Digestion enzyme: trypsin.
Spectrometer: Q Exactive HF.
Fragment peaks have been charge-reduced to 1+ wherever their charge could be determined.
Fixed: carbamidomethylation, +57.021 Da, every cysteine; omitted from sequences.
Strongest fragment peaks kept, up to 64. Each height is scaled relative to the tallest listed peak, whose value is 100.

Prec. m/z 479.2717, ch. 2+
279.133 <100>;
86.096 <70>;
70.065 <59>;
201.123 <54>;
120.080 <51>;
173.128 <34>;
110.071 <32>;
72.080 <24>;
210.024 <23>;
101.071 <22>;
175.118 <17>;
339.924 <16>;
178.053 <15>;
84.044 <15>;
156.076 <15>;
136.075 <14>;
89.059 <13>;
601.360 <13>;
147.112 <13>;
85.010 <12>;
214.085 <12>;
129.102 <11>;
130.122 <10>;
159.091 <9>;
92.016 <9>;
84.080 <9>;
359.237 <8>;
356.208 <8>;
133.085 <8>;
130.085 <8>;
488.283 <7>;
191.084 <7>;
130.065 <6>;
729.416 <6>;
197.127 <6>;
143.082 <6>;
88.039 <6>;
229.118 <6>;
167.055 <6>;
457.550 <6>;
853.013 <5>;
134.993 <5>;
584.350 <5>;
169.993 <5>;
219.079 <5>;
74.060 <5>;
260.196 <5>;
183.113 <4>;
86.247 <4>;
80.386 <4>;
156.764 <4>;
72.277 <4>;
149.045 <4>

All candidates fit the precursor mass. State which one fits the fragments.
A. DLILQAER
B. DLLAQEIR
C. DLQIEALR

(C)
Count of matched b and y ions: 3 for A, 3 for B and 6 for C.

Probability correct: 0.98
Peak identities:
| m/z | ion |
|---|---|
| 84.044 | imm. E-H2O |
| 86.096 | imm. L/I |
| 88.039 | a1 |
| 101.071 | imm. Q |
| 175.118 | y1 |
| 201.123 | a2 |
| 229.118 | b2 |
| 356.208 | y6-H2O(2+) |
| 359.237 | y3 |
| 488.283 | y4 |
| 584.350 | y5-NH3 |
| 601.360 | y5 |
| 729.416 | y6 |